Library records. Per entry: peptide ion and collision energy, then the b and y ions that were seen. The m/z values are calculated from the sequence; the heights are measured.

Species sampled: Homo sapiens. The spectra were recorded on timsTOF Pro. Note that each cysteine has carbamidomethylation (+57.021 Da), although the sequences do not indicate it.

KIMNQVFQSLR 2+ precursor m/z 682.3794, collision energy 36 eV
[
503.294[999] [y4];
375.235[908] [y3];
991.532[741] [y8];
650.362[560] [y5];
749.430[363] [y6];
1122.572[348] [y9];
1235.656[166] [y10]
]

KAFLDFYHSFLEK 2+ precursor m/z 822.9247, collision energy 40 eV
[
575.319[999] [b5];
276.155[852] [y2];
760.399[679] [y6];
347.208[598] [b3];
460.292[590] [b4];
623.340[500] [y5];
536.308[426] [y4];
1445.710[401] [y11];
722.387[377] [b6];
923.462[352] [y7];
389.239[336] [y3];
1022.509[328] [b8];
1109.542[303] [b9];
1070.531[197] [y8];
1369.694[188] [b11];
885.451[172] [b7];
1516.747[98] [y12];
1256.610[90] [b10];
1185.557[82] [y9]
]

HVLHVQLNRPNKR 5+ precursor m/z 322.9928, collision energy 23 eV
[
392.730[999] [y6²⁺];
449.272[999] [y7²⁺];
562.836[820] [y9²⁺];
303.214[716] [y2];
335.709[631] [y5²⁺];
357.706[537] [b6²⁺];
487.278[471] [b4];
514.310[471] [y4];
237.135[462] [b2];
350.219[452] [b3];
586.346[434] [b5];
471.269[405] [b8²⁺];
513.302[264] [y8²⁺];
417.257[94] [y3];
1308.728[94] [b11]
]

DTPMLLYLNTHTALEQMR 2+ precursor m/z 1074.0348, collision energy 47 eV
[
671.343[999] [b6];
558.259[426] [b5];
676.345[378] [y5];
848.429[323] [y7];
445.175[311] [b4];
1061.534[280] [b9];
434.218[250] [y3];
1313.663[231] [y11];
1086.536[213] [y9];
563.261[201] [y4];
834.407[201] [b7];
747.382[165] [y6];
947.491[158] [b8];
314.135[152] [b3];
985.488[134] [y8];
1200.579[67] [y10];
1476.726[67] [y12]
]

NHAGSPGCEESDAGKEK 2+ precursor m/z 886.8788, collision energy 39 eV
[
323.146[999] [b3];
252.109[837] [b2];
467.200[542] [b5];
380.168[257] [b4];
1521.649[228] [y15];
1039.390[219] [b10];
734.368[209] [y7]
]

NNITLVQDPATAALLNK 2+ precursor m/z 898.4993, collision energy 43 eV
[
655.377[999] [b6];
443.225[657] [b4];
374.240[644] [y3];
261.156[618] [y2];
898.463[473] [b8];
556.309[302] [b5];
898.536[171] [y9]
]

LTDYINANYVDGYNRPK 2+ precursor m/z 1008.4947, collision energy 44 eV
[
330.166[999] [b3];
493.229[738] [b4];
215.139[583] [b2];
400.267[547] [y3];
1410.676[488] [y12];
734.394[440] [y6];
849.421[416] [y7];
948.490[321] [y8];
606.313[309] [b5];
514.310[297] [y4];
720.356[274] [b6];
1111.553[155] [y9]
]

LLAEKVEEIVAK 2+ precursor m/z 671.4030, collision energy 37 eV
[
787.456[999] [y7];
427.255[907] [b4];
317.218[856] [y3];
298.213[714] [b3];
688.388[683] [y6];
912.504[683] [b8];
915.551[652] [y8];
783.461[642] [b7];
654.419[581] [b6];
1115.631[550] [y10];
227.175[540] [b2];
1025.588[540] [b9];
218.150[469] [y2];
430.302[438] [y4];
1044.594[377] [y9];
1124.656[336] [b10];
559.345[235] [y5];
1195.693[235] [b11];
1228.715[235] [y11];
555.350[122] [b5]
]

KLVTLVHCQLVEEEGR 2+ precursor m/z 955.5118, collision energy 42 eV
[
361.183[999] [y3];
1355.637[753] [y11];
718.337[661] [y6];
654.455[430] [b6];
1119.510[430] [y9];
555.386[400] [b5];
791.514[200] [b7];
1256.569[184] [y10]
]

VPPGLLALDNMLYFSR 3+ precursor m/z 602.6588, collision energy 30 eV
[
685.367[999] [y5];
409.219[950] [y3];
572.283[722] [y4];
805.424[495] [y14²⁺];
761.492[455] [b8];
930.450[425] [y7];
816.407[376] [y6];
262.151[317] [y2];
990.562[237] [b10];
464.287[218] [b5];
577.371[218] [b6];
876.519[208] [b9];
648.408[109] [b7];
1045.477[99] [y8]
]

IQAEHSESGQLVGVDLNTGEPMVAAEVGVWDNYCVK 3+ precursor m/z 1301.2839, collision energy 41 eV
[
1312.112[999] [y24²⁺];
1120.012[756] [y20²⁺];
1032.995[640] [b20²⁺];
406.212[500] [y3];
668.828[371] [b13²⁺];
939.963[346] [b18²⁺];
1410.179[295] [b28²⁺];
984.424[282] [y7];
1232.095[282] [b24²⁺];
798.345[141] [y6];
620.295[128] [y10²⁺];
1332.135[128] [b26²⁺]
]

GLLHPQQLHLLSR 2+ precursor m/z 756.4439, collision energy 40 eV
[
421.256[999] [b4];
887.510[798] [b8];
738.462[669] [y6];
262.151[540] [y2];
1091.632[540] [y9];
488.319[387] [y4];
994.579[387] [y8];
1024.569[282] [b9];
375.235[226] [y3];
866.521[218] [y7];
1228.691[201] [y10];
625.378[177] [y5];
774.426[97] [b7]
]

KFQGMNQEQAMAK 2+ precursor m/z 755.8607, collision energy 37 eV
[
349.190[999] [y3];
805.387[679] [y7];
592.291[519] [b5];
963.435[460] [b8];
1235.551[450] [y11];
548.286[390] [y5];
677.329[350] [y6];
1091.494[350] [b9];
1162.531[300] [b10];
404.229[250] [b3];
919.430[150] [y8];
1382.619[130] [y12];
276.171[110] [b2];
706.334[110] [b6];
1107.492[100] [y10]
]